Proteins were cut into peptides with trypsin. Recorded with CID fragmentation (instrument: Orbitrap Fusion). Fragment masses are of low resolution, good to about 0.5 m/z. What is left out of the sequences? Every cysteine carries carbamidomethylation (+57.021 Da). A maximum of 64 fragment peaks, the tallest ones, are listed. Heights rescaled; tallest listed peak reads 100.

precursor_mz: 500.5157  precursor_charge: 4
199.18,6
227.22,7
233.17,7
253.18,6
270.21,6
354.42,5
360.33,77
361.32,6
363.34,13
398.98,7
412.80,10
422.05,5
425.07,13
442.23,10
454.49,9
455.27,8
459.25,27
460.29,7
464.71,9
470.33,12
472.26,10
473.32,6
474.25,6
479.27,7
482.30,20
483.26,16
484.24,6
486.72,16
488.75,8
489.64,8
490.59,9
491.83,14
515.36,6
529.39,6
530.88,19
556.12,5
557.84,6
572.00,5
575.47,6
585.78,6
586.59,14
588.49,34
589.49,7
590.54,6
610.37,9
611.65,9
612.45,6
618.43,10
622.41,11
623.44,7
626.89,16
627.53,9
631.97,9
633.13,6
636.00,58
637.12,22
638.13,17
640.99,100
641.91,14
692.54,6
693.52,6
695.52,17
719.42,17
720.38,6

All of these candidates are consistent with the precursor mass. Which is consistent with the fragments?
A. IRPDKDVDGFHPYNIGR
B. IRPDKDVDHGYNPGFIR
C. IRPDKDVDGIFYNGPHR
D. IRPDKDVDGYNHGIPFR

Answer: A

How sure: near certain, 99%
Peak labels: 459.25 [y4] | 622.41 [y5] | 719.42 [y6] | 360.33 [y6(2+)] | 530.88 [y9(2+)] | 588.49 [y10(2+)] | 695.52 [y12(2+)] | 270.21 [b2] | 482.30 [b4] | 610.37 [b5] | 363.34 [b6(2+)] | 412.80 [b7(2+)] | 470.33 [b8(2+)] | 640.99 [b11(2+)] | 442.23 [y4-NH3] | 253.18 [b2-NH3] | 631.97 [b11-H2O(2+)] | 460.29 [y4 13C] | 720.38 [y6 13C]